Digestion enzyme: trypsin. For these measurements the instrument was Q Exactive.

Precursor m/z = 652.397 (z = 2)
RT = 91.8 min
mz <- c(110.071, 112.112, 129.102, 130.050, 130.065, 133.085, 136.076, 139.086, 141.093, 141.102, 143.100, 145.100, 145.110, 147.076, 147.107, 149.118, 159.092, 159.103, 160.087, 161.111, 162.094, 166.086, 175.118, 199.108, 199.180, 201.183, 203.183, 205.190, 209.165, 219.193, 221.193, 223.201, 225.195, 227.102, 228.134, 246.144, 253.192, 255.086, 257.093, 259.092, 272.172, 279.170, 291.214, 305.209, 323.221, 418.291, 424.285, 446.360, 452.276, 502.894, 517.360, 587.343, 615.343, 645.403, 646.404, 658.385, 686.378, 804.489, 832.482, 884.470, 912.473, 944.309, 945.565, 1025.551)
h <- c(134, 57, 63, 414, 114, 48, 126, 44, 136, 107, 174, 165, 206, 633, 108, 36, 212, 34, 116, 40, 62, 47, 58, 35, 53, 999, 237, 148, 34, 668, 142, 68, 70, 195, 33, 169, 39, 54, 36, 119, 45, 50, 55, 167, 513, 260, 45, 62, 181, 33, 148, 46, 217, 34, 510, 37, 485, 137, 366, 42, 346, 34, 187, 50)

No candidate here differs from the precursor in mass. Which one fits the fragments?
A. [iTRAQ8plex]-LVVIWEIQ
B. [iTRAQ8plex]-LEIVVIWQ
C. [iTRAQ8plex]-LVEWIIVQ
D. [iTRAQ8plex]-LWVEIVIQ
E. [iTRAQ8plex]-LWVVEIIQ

C ([iTRAQ8plex]-LVEWIIVQ). A count of matched b and y ions gives 3 for A, 2 for B, 8 for C, 4 for D and 2 for E.

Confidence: 0.99
Annotation:
147.076  y1
646.404  b3
130.050  y1-17
832.482  b4
418.291  b1
159.092  imm(W)
945.565  b5
246.144  y2
305.209  cleaved tag
517.360  b2
804.489  a4
658.385  y5
228.134  y2-18